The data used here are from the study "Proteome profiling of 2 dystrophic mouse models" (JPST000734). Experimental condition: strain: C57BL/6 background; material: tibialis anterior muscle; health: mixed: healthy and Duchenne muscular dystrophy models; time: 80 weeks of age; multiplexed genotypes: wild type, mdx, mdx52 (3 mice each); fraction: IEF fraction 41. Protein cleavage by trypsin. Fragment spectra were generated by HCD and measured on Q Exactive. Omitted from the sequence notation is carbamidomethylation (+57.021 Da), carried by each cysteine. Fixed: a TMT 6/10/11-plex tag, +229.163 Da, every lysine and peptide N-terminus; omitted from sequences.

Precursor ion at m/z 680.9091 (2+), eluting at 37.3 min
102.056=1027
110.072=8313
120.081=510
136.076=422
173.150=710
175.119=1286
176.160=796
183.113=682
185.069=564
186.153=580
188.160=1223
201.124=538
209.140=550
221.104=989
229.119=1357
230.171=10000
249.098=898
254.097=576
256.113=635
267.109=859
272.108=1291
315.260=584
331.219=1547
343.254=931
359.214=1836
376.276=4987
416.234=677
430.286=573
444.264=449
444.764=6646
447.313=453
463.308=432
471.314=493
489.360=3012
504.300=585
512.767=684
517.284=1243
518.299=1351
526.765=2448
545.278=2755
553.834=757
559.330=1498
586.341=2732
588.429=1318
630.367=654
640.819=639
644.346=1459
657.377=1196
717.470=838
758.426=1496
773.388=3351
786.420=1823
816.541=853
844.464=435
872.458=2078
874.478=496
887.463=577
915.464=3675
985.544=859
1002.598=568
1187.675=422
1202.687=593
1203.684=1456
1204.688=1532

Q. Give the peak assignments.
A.
y_1 +K: 376.28
y_2 +L: 489.36
y_3 +V: 588.43
y_4 +E: 717.47
y_5 +V: 816.54
y_7 +GE: 1002.60
b_1 +E: 359.21
b_2 +G: 416.23
b_3 +E: 545.28
b_4 +V: 644.35
b_5 +E: 773.39
b_6 +V: 872.46
b_7 +L: 985.54
a_1: 331.22
a_3: 517.28
a_6: 844.46
E immonium: 102.06
tag ion: 230.17

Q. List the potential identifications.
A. EGEVEVLK
Certainty: firm
Could also be: -